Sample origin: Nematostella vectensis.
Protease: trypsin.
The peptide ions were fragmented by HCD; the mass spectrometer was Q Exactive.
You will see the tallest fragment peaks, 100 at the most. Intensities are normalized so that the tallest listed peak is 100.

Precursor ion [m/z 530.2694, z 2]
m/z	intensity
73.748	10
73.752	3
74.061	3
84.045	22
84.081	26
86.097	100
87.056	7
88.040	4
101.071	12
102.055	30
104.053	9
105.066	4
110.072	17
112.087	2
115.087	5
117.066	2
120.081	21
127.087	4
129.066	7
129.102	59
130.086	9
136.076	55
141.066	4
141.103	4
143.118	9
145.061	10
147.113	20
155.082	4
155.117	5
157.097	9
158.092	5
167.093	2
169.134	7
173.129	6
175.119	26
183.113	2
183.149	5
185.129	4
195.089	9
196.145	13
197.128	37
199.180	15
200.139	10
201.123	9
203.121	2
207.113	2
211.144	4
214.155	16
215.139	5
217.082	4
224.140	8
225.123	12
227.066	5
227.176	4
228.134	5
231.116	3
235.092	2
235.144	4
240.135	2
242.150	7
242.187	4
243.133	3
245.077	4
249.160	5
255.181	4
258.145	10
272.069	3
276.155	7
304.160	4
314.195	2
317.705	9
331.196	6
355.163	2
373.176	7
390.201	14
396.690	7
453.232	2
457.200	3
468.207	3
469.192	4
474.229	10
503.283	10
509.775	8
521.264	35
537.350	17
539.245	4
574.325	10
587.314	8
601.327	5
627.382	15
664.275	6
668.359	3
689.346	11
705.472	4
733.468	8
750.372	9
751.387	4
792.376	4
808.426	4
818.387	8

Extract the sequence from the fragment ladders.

The precursor appears at m/z 530.2694 with charge 2+; its neutral mass is 1058.524 Da.

y-ion ladder, read starting at the C-terminus, from H2O plus a proton (19.018):
y1 147.113: +128.095 = K
y2 276.155: +129.042 = E
y3 390.201: +114.046 = N
y4 503.283: +113.082 = L/I
y5 574.325: +71.042 = A
y6 689.346: +115.021 = D
y7 818.387: +129.041 = E
Step from the final y ion to the whole peptide (MH+): 241.14 = a gap that may be L/I + Q (this step gives no order)

These steps get as far as [241.14 Da]EDALNEK, leaving the gaps open. L is written for L/I.

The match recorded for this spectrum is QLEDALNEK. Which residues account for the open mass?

QL weighs 241.143, for the gap of 241.14.
Whole peptide: calculated 1058.524 Da, measured 1058.524.

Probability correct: 0.99
Fragment annotation: 84.045 is imm. E-H2O | 84.081 is imm. K-NH3 | 86.097 is imm. L/I | 87.056 is imm. N | 88.040 is imm. D | 101.071 is a1 | 102.055 is imm. E | 129.102 is y1-H2O | 130.086 is y1-NH3 | 147.113 is y1 | 214.155 is a2 | 224.140 is b2-H2O | 225.123 is b2-NH3 | 242.150 is b2 | 258.145 is y2-H2O | 276.155 is y2 | 373.176 is y3-NH3 | 390.201 is y3 | 468.207 is b4-H2O | 469.192 is b4-NH3 | 503.283 is y4 | 521.264 is prec-H2O^2+ | 539.245 is b5-H2O | 574.325 is y5 | 689.346 is y6 | 818.387 is y7